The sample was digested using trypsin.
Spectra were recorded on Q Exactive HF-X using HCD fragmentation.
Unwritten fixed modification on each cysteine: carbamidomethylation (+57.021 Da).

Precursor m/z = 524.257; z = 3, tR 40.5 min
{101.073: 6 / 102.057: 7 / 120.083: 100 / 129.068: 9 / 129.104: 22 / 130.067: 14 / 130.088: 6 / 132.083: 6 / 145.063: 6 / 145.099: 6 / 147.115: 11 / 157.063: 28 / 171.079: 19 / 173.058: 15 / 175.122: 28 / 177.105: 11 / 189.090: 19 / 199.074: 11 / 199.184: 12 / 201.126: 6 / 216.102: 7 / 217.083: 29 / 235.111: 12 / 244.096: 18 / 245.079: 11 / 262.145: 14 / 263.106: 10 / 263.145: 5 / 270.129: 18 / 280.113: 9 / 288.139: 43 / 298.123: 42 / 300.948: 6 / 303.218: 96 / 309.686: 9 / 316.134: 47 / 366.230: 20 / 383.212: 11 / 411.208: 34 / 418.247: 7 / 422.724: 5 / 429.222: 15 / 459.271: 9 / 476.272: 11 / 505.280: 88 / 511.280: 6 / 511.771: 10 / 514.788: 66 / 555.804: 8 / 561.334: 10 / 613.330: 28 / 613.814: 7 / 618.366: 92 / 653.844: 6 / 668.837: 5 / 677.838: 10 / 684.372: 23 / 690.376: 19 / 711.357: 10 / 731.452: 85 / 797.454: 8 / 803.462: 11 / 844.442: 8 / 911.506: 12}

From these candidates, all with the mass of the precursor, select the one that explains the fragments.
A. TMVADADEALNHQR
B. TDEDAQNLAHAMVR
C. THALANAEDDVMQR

TDEDAQNLAHAMVR (B). Looking at matched b and y ions, we get 1 for A, 9 for B and 1 for C.

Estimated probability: 99%
Peaks accounted for:
b2 217.083
y1 175.122
y5 613.330
y6 684.372
a2 189.090
y8 911.506
y4 476.272
b2-18 199.074
y12^2 677.838
y9-17^2 511.771
y10^2 555.804
y7 797.454
E immonium 102.057
Q immonium 101.073
y12-18^2 668.837